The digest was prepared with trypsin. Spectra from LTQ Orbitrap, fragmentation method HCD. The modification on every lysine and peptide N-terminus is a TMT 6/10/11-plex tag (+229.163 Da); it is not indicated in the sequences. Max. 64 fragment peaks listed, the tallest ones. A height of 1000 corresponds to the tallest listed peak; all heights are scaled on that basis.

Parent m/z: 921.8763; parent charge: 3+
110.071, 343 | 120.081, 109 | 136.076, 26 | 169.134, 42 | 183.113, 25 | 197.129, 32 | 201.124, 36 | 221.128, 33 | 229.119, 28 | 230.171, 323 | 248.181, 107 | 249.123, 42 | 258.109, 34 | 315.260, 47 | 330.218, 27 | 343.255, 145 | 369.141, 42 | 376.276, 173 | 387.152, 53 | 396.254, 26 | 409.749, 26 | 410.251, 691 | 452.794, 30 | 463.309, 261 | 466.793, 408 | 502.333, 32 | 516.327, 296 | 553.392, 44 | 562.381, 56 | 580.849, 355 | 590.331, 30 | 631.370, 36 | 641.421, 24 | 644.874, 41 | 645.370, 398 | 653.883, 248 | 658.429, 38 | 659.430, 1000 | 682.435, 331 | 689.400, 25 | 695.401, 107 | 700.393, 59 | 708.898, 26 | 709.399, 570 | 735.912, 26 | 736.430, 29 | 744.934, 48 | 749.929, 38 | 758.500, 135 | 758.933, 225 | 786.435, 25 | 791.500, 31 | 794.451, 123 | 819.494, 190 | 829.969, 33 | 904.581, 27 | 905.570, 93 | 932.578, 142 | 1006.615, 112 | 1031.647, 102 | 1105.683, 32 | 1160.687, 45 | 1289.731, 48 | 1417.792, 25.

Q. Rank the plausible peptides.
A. LPLEHLVEEQVAAVTFVPVSK
Est. probability: 99%

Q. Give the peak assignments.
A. Imm-H = 110.07, Imm-F = 120.08, internal VP-28 = 169.13, internal VT-18 = 183.11, internal VP = 197.13, internal VT = 201.12, internal TF-28 = 221.13, internal VE = 229.12, cleaved tag = 230.17, internal TF = 249.12, internal EQ = 258.11, a1 = 315.26, y4(2+) = 330.22, b1 = 343.26, internal EEQ-18 = 369.14, y1 = 376.28, internal EEQ = 387.15, b5(2+) = 410.25, y2 = 463.31, b6(2+) = 466.79, b7(2+) = 516.33, b3 = 553.39, y3 = 562.38, b8(2+) = 580.85, internal PLEHL = 590.33, y4-18 = 641.42, b9(2+) = 645.37, y4 = 659.43, b4 = 682.44, internal PLEHLV = 689.40, b10-18(2+) = 700.39, b10(2+) = 709.40, b11-18(2+) = 749.93, y5 = 758.50, b11(2+) = 758.93, a5 = 791.50, b12(2+) = 794.45, b5 = 819.49, b13(2+) = 829.97, a6 = 904.58, y6 = 905.57, b6 = 932.58, y7 = 1006.62, b7 = 1031.65, y8 = 1105.68, b8 = 1160.69, b9 = 1289.73, b10 = 1417.79

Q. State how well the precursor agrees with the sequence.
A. Calculated m/z 921.8735 implies an error of +3.0 ppm.